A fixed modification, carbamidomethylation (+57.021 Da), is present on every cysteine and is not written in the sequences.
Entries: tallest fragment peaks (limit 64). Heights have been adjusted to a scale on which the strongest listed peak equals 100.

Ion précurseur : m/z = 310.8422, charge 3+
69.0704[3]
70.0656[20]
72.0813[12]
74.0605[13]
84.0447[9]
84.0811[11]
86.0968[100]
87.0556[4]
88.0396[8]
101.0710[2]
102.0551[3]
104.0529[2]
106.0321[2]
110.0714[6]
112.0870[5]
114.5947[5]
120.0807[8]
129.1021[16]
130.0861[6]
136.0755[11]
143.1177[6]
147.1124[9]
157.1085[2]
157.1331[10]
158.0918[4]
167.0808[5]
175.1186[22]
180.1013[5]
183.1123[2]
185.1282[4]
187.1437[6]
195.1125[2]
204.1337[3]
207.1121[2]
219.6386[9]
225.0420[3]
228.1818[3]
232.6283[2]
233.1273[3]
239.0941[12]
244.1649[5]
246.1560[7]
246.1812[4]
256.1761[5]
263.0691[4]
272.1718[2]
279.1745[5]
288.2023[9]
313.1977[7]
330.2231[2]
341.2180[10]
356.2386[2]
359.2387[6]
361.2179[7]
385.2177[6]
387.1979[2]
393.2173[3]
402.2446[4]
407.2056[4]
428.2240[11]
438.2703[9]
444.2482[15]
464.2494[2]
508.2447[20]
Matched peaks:
y1	175.1186
y2	288.2023
y3	402.2446
b2	256.1761
b3	313.1977
b4	428.2240
y1-H2O	157.1085
y1-NH3	158.0918
y3-NH3	385.2177
b2-NH3(2+)	120.0807
a2	228.1818
Imm-V	72.0813
Imm-T	74.0605
Imm-L/I	86.0968
Imm-N	87.0556
Imm-D	88.0396
Imm-R-NH3	112.0870
Peptide matches:
1) RVGDTNLR	high
PTMs: none | Molecular formula: C37H67N15O13 | Theoretical neutral mass: 929.5043 Da | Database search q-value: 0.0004 | Protein match: MAGUK p55 subfamily member 3 (Mpp3, O88910) | Protein's organism: Mus musculus | Measured neutral mass: 929.505 Da | Order taken from the database: R1-V2

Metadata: The biological material was derived from Mus musculus. Experimental condition: genotype: wild type. enzyme=trypsin. Acquisition details: instrument Q Exactive Plus, fragmentation HCD.